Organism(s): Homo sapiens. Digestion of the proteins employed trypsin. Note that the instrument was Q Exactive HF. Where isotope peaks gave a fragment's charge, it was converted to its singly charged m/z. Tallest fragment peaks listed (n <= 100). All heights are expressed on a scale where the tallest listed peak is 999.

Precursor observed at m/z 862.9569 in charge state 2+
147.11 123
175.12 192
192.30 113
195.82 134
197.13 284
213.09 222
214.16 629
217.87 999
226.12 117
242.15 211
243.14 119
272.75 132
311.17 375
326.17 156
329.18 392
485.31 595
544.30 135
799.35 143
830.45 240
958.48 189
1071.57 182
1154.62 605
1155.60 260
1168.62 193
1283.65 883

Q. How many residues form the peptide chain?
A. It contains 15 residues.

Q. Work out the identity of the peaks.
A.
- y11+, 1283.65
- a2+, 214.16
- y4+, 485.31
- b3+, 329.18
- b3-H2O+, 311.17
- int PD, 213.09
- b2+, 242.15
- y8+, 958.48
- y9+, 1071.57
- int LPD, 326.17
- y1+, 147.11

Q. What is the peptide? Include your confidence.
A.
- QISLPDLSQEEPQLK	99%

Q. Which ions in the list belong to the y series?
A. y1, y4, y8, y9 and y11.

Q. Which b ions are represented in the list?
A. b2 and b3.